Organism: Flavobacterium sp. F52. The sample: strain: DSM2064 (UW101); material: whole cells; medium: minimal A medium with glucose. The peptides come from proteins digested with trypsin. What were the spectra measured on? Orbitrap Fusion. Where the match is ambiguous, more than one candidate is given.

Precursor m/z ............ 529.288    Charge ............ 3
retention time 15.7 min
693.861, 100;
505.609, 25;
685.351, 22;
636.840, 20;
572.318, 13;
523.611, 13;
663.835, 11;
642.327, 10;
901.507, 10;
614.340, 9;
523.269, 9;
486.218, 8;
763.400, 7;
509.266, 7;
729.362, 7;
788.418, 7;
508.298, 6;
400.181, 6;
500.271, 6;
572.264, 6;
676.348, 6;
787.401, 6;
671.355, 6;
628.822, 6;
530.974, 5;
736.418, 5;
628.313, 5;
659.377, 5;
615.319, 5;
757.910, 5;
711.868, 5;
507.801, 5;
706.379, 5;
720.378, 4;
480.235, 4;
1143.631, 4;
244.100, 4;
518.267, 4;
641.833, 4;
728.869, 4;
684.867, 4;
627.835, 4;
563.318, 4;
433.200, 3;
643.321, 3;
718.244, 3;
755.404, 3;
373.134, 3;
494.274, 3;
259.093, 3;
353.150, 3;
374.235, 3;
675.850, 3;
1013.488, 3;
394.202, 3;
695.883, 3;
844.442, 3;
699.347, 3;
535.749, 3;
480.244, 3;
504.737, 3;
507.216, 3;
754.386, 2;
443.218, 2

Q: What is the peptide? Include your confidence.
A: AKNEEILERENIK
Certainty: secure

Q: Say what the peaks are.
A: 259.093 is int. EE, 373.134 is int. NEE, 374.235 is y_3, 443.218 is b_4, 486.218 is int. NEEI, 505.609 is y_12^3, 507.801 is y_8^2, 523.611 is precursor-NH3^3, 563.318 is y_9-H2O^2, 572.264 is b_5, 572.318 is y_9^2, 627.835 is y_10-H2O^2, 636.840 is y_10^2, 659.377 is y_5, 663.835 is b_11^2, 684.867 is y_11-H2O^2, 685.351 is b_6, 693.861 is y_11^2, 711.868 is b_12-NH3^2, 720.378 is b_12^2, 757.910 is y_12^2, 788.418 is y_6, 901.507 is y_7, 1143.631 is y_9